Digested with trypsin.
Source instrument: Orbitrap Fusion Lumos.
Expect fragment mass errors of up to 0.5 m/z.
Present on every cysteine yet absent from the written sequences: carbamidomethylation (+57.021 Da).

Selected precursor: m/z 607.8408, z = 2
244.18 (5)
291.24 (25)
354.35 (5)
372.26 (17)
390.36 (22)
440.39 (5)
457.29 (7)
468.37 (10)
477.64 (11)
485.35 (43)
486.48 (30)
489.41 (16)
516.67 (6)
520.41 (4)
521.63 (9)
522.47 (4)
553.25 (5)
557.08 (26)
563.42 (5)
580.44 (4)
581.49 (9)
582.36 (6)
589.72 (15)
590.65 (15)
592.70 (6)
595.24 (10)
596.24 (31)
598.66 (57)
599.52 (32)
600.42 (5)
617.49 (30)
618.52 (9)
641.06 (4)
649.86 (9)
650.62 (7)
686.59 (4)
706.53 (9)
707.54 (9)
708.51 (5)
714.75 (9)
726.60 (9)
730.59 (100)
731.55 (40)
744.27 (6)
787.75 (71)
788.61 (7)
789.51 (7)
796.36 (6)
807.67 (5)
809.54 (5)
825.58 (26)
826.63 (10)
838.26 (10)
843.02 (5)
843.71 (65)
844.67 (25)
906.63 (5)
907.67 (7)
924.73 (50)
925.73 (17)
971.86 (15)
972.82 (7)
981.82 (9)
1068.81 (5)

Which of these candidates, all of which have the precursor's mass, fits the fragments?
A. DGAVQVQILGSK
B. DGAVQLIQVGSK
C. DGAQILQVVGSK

Answer: C
Matched b and y ion counts: 10 for A, 12 for B and 18 for C.

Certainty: 99%
Matched peaks: 291.24 y3; 390.36 y4; 489.41 y5; 617.49 y6; 730.59 y7; 843.71 y8; 244.18 b3; 372.26 b4; 485.35 b5; 726.60 b7; 825.58 b8; 924.73 b9; 1068.81 b11; 354.35 b4-18; 468.37 b5-17; 580.44 b6-18; 581.49 b6-17; 807.67 b8-18; 906.63 b9-18; 907.67 b9-17; 457.29 a5; 598.66 p-18(2+); 618.52 y6 13C; 731.55 y7 13C; 844.67 y8 13C; 925.73 b9 13C